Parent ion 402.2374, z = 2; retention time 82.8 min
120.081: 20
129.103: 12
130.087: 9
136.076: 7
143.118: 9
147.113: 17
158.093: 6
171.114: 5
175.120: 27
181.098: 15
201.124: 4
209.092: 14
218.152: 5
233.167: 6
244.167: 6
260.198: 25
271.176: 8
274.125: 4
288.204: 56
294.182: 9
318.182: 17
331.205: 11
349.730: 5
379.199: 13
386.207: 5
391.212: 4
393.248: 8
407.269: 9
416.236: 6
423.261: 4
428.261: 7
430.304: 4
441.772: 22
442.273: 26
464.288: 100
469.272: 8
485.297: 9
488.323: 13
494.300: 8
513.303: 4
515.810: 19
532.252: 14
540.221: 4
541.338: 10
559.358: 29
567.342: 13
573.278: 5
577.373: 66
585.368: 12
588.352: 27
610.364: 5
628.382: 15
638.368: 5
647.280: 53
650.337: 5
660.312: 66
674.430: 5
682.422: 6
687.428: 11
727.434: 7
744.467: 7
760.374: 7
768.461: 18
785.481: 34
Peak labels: 147.113 = y(1), 260.198 = y(2), 407.269 = y(3), 464.288 = y(4), 577.373 = y(5), 674.430 = y(6), 129.103 = y(1)-18, 130.087 = y(1)-17, 209.092 = b(2)-18, 379.199 = b(4)-18, 318.182 = LGF internal, 120.081 = Imm-F
Putative IDs:
  EPLGFIK (prob. 99%)
Formula: C39H62N8O10
Precursor error: +1.7 ppm
Explained intensity: 31%
Residues whose order the peaks leave open: none

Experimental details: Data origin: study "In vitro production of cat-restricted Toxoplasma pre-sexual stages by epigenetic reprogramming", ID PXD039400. The study's record names Homo sapiens and Toxoplasma gondii RH. Sample conditions: strain: RH AP2XII-1 mAID / AP2XI-2 mAID; material: infected human foreskin fibroblast cells; genotype: AP2XII-1 and AP2XI-2 conditional double knockdown (auxin-inducible degron); treatment: indole-3-acetic acid (AP2 depletion); time: 48 h; medium: DMEM with 10% fetal bovine serum. Protease for the digest: trypsin. Instrument: Q Exactive HF.